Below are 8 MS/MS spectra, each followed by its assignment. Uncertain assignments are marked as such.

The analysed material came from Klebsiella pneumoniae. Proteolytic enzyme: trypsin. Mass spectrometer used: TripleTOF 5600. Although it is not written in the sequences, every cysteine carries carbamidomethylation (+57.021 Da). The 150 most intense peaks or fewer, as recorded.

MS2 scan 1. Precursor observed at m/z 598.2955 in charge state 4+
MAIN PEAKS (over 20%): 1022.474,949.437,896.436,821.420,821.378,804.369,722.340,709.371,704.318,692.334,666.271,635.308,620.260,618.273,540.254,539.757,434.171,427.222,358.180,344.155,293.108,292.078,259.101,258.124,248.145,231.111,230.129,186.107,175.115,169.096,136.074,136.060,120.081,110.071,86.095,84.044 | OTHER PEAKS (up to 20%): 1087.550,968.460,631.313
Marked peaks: -
Top candidate: unidentified
Precursor neutral mass: 2389.153 Da

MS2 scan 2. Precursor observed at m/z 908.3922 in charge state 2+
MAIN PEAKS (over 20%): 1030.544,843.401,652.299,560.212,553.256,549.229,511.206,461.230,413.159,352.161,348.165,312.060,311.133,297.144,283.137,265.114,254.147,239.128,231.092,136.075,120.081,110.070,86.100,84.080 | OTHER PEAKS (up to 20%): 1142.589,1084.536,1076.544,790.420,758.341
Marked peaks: -
Top candidate: unknown
Precursor neutral mass: 1814.770 Da

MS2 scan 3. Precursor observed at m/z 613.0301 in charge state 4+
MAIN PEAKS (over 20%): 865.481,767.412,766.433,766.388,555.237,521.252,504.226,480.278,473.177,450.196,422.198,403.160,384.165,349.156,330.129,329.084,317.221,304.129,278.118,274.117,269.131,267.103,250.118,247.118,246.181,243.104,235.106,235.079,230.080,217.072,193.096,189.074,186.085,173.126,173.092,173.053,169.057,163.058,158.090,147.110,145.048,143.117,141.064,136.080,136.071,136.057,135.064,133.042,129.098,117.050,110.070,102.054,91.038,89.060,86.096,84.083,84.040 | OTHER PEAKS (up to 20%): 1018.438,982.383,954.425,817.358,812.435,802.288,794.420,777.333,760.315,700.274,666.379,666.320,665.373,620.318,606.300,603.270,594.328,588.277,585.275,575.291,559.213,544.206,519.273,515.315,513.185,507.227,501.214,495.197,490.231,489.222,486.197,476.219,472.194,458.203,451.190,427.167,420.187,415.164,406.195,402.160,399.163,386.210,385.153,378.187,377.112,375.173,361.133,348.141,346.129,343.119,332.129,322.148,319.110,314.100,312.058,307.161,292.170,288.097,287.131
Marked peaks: L/I immonium (86.096) | E immonium (102.054) | C(cam) immonium (133.042) | y1 (147.110) | a2 (158.090) | b2 (186.085) | y2 (246.181) | y3 (317.221) | y4 (480.278) | b5 (507.227) | b6-18 (588.277) | y5 (594.328) | b6 (606.300) | y6 (665.373) | b8-18 (760.315) | b9-18 (817.358) | y8 (865.481) | b10 (982.383)
Top candidate: NAGYTVDGGM[+15.9949]AEECIVTANYAVK, probability 0.90
Intensity explained: 19%; Precursor neutral mass: 2448.091 Da

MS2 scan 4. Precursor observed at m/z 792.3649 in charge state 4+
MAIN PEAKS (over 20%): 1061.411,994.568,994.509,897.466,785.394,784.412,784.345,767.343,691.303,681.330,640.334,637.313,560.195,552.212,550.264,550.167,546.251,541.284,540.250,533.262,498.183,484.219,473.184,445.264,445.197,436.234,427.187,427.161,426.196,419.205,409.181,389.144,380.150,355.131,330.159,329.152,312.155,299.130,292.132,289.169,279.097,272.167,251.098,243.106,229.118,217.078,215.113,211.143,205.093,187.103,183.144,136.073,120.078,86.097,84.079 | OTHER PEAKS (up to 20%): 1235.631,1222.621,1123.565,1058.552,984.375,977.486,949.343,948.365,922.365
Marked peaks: L/I immonium (86.097) | F immonium (120.078) | Y immonium (136.073) | y2-17 (215.113) | a2 (251.098) | b2 (279.097) | y3 (289.169) | b3 (380.150) | y4-17 (419.205) | y4 (436.234) | y5 (550.264) | y6 (637.313) | b6-18 (691.303) | y7-17 (767.343) | y8 (897.466) | y9-17 (977.486) | b8 (984.375) | y9 (994.509) | y10 (1123.565) | y11 (1222.621)
Top candidate: YDTSELCDIYQEDVNVVEPLFSNFGGR, probability 0.90
Intensity explained: 37%; Taxon: Klebsiella pneumoniae; Precursor neutral mass: 3165.430 Da

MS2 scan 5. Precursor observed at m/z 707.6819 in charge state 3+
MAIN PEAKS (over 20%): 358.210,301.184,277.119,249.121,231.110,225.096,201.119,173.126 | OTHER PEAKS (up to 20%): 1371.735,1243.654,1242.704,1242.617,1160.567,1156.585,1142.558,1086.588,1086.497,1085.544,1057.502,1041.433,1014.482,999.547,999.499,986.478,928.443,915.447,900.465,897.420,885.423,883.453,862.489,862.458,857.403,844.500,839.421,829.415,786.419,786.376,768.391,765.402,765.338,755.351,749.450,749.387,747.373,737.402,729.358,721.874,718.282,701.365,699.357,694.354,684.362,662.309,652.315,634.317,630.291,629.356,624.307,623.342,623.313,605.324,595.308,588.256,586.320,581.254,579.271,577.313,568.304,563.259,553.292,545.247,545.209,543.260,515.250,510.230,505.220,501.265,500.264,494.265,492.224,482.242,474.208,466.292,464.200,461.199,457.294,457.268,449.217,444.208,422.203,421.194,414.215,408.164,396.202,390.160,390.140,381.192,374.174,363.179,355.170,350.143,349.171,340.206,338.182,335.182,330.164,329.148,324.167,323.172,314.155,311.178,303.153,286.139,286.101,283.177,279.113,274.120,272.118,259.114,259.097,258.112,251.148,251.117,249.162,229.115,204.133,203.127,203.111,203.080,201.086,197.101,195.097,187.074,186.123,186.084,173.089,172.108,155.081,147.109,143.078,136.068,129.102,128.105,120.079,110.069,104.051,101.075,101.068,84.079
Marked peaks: K-17 immonium (84.079) | M immonium (104.051) | H immonium (110.069) | F immonium (120.079) | y1-18 (129.102) | y1 (147.109) | a2 (173.126) | y2-18 (186.123) | b2 (201.119) | y2 (204.133) | internal-MAA (274.120) | y3-18 (283.177) | internal-EGV (286.139) | y3 (301.184) | internal-VSH (324.167) | b3 (330.164) | internal-SHL (338.182) | y4 (358.210) | y5 (457.268) | y9^2+ (500.264) | y6-18 (568.304) | y6 (586.320) | b12^2+ (630.291) | y14^2+ (721.874) | y7 (749.387) | y8 (862.458) | y9 (999.499) | y12 (1242.617)
Top candidate: TVEFMAAEGVSHLYEVGPGK, probability 0.90
Intensity explained: 35%; Precursor neutral mass: 2120.024 Da

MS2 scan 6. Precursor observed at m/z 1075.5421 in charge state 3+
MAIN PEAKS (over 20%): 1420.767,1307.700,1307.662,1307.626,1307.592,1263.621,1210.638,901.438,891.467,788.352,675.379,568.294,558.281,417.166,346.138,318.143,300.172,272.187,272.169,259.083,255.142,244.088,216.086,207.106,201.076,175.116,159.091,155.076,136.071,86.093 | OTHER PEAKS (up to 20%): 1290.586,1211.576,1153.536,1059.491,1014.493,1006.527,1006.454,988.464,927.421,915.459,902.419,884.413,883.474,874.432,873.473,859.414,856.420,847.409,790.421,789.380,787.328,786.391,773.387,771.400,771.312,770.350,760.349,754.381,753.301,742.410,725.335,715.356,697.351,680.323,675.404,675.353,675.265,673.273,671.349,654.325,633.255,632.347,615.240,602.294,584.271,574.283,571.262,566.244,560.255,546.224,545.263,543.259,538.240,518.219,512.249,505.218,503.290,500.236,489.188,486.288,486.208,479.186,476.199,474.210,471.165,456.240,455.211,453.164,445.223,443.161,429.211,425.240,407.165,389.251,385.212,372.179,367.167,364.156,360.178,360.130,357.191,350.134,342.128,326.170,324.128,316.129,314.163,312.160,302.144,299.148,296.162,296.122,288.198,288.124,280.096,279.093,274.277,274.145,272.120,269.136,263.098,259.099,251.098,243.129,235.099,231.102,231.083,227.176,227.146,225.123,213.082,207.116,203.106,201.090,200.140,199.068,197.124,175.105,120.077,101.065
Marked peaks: W immonium (159.091) | y1 (175.116) | y2 (288.198) | b2 (300.172) | internal-AYD (350.134) | internal-EEI (372.179) | internal-IAEA (385.212) | y3 (389.251) | b3 (429.211) | y4 (503.290) | b4-18 (512.249) | internal-PGFDTD (633.255) | y12^2+ (654.325) | y6 (675.379) | a6 (760.349) | b6-18 (770.350) | y7-17 (773.387) | b6 (788.352) | y7 (790.421) | y8-17 (874.432) | y8 (891.467) | b7 (901.438) | y9-18 (988.464) | y10 (1153.536) | y12-17 (1290.586) | y12 (1307.626)
Top candidate: WIETEEIIAEAYDQIIPGFDTDATNTLR, probability 0.90
Intensity explained: 23%; Precursor neutral mass: 3223.604 Da

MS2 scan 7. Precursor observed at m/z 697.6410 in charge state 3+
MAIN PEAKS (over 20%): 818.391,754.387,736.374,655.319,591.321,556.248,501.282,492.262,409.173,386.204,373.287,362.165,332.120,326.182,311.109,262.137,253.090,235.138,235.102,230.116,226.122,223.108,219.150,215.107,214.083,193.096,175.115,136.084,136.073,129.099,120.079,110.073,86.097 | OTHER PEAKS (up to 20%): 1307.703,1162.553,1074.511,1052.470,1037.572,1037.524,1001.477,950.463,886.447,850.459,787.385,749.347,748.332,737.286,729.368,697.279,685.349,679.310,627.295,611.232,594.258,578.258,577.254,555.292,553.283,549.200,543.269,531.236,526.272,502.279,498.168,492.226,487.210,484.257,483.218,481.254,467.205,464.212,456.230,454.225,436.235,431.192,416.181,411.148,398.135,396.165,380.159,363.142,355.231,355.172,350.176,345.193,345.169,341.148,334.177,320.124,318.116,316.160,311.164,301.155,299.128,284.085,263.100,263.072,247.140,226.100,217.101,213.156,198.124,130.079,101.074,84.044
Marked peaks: E-18 immonium (84.044) | F immonium (120.079) | a2 (219.150) | b2 (247.140) | y2 (262.137) | a3 (334.177) | b3 (362.165) | y3 (409.173) | y8^2+ (531.236) | y4 (556.248) | y14^3+ (577.254) | y5 (655.319) | y12^2+ (748.332) | y6 (818.391)
Top candidate: FVDFSYVDGNEYVFM[+15.9949]DK, probability 0.99
Intensity explained: 21%; Taxon: Klebsiella pneumoniae; Precursor neutral mass: 2089.901 Da

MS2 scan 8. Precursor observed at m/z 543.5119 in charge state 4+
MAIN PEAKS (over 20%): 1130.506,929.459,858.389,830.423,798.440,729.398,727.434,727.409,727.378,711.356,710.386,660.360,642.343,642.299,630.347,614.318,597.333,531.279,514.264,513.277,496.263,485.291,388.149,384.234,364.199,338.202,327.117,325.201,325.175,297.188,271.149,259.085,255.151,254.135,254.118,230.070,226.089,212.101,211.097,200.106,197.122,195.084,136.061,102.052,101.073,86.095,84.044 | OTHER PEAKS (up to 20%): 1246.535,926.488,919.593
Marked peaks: E-18 immonium (84.044) | L/I immonium (86.095) | b2 (271.149) | y6^2+ (364.199) | b3 (384.234) | b4 (513.277) | y4 (531.279) | y5 (630.347) | b6-18 (711.356) | y6 (727.378) | y7 (798.440) | b7 (858.389) | y8 (926.488) | b10 (1130.506)
Top candidate: NRLEESEASNDQAPVQMPR, probability 0.99
Intensity explained: 33%; Precursor neutral mass: 2170.018 Da